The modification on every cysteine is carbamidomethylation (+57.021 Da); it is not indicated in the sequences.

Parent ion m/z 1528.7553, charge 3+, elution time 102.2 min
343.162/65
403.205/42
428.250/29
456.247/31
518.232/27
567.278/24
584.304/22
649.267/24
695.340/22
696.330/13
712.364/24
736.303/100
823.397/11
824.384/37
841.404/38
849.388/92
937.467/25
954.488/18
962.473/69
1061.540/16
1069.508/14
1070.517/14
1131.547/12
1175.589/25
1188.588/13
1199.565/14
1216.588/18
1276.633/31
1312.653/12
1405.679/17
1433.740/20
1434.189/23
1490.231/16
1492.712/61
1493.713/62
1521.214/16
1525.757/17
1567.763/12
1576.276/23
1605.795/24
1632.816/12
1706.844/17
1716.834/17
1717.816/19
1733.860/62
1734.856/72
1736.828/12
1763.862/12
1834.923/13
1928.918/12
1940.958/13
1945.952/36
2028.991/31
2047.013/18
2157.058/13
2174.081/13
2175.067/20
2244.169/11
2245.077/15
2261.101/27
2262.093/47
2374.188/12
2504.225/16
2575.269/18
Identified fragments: no ion series assigned
Suggested sequence: no confident match
Precursor neutral mass: 4583.244 Da

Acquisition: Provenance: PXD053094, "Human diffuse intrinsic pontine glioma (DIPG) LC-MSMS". Source organism: Homo sapiens. Recorded for this sample: material: anti-Flag immunoprecipitate from whole-cell lysate; extract: Flag affinity pull-down, SDS-PAGE gel bands. The proteins underwent trypsin digestion. The fragmentation method was HCD, and the measurements were made on Q Exactive HF.